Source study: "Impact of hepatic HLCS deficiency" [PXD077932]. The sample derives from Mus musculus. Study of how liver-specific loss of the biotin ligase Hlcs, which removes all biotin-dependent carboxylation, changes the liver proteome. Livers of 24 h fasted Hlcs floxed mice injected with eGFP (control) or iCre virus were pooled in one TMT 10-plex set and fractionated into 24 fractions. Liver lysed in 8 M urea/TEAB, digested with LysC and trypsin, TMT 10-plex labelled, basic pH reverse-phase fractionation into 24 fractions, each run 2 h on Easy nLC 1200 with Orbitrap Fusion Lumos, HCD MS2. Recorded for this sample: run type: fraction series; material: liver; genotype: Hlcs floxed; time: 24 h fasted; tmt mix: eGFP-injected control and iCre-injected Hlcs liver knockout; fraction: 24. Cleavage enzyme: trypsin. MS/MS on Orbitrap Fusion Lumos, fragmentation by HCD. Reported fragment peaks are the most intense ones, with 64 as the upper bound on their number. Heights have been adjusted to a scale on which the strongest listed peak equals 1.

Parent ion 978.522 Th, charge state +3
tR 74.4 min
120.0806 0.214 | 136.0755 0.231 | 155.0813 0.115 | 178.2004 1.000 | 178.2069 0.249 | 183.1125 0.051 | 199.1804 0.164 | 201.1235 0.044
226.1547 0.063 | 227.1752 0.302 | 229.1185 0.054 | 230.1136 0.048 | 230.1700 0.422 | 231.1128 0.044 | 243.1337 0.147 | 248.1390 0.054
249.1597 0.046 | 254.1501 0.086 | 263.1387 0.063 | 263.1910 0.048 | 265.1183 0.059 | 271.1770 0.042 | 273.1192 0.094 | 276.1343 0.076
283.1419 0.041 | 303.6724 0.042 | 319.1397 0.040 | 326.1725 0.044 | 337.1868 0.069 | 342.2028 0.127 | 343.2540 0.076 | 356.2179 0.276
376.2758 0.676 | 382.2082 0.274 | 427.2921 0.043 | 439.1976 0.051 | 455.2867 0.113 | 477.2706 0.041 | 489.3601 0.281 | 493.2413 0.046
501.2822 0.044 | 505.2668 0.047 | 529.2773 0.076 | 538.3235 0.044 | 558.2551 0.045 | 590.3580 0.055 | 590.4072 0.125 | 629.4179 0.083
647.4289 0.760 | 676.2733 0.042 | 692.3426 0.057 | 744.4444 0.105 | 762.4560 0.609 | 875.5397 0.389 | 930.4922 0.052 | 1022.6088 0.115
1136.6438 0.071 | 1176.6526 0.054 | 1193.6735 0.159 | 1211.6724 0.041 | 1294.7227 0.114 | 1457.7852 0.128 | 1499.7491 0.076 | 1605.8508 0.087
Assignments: 376.2758 y1 +K(+229.16), 489.3601 y2 +L, 590.4072 y3 +T, 647.4289 y4 +G, 762.4560 y5 +D, 875.5397 y6 +L, 1022.6088 y7 +F, 1136.6438 y8 +N, 1193.6735 y9 +G, 1294.7227 y10 +T, 1457.7852 y11 +Y, 227.1752 b2 +IL, 356.2179 b3 +E, 455.2867 b4 +V, 629.4179 y4-H2O, 744.4444 y5-H2O, 1176.6526 y9-NH3, 930.4922 b8-H2O, 199.1804 a2, 427.2921 a4, 155.0813 internal-PG, 201.1235 internal-EV-CO, 229.1185 internal-EV, 230.1136 internal-TQ, 243.1337 internal-LE, 248.1390 internal-QF-CO, 254.1501 internal-PGV, 263.1387 internal-VY, 265.1183 internal-YT, 273.1192 internal-TGN, 276.1343 internal-QF, 283.1419 internal-QPG, 319.1397 internal-GNF, 342.2028 internal-LEV, 382.2082 internal-QPGV, 439.1976 internal-QFY, 505.2668 internal-LEVY, 529.2773 internal-PGVQF, 692.3426 internal-PGVQFY, 120.0806 imm. F, 136.0755 imm. Y, 230.1700 whole tag
Rank 1: ILEVYTTQPGVQFYTGNFLDGTLK(+229.16) (99%)
Modified residues: a TMT 6/10/11-plex tag on K24 | Molecular formula: C134[13C]4H210N29[15N]O40 | Theoretical neutral mass: 2932.5425 Da | Intensity explained: 75% | Residues the ladder does not order: Y5-F13